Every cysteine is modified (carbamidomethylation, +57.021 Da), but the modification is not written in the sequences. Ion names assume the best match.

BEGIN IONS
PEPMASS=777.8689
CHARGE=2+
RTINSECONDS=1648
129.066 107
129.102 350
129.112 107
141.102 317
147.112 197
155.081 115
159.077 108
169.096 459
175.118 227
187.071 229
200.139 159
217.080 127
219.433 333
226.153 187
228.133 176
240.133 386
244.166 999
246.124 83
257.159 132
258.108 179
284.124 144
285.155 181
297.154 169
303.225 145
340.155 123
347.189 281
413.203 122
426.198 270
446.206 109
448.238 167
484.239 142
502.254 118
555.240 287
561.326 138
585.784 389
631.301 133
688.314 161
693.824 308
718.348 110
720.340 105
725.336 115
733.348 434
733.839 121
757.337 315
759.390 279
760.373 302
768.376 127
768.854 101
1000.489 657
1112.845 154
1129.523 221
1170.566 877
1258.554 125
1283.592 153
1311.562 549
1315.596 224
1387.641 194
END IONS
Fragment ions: 147.112 [y1] | 244.166 [y2] | 688.314 [y6] | 1000.489 [y9] | 1129.523 [y10] | 1315.596 [y12] | 693.824 [y13²⁺] | 169.096 [b2] | 240.133 [b3] | 297.154 [b4] | 426.198 [b5] | 555.240 [b6] | 1311.562 [b13] | 129.102 [y1-H2O] | 226.153 [y2-H2O] | 413.203 [y4-NH3] | 720.340 [y14-H2O²⁺] | 141.102 [a2] | 768.854 [prec-H2O²⁺] | 129.066 [internal AG] | 159.077 [internal GE-CO] | 187.071 [internal GE] | 258.108 [internal AGE] | 284.124 [internal GEP]
Peptide call: PAAGEEPSKEEGEPK
Confidence: 0.99
PTMs: none
Calculated mass: 1553.7209 Da
Matched intensity: 51%
Bond coverage: 8 of 14
Source protein: Brain acid soluble protein 1 (BASP1, P80723)
Location: 135-149
Protein's organism: Homo sapiens
Order not fixed by the main ion series: P1-A2, P7-K9, E10-E13

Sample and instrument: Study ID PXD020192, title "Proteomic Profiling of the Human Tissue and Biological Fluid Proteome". The sample comes from Homo sapiens. Experimental condition: material: frontal cortex; clinical group: normal. Proteins were subjected to digestion with trypsin. Spectra were recorded on Q Exactive HF using HCD fragmentation.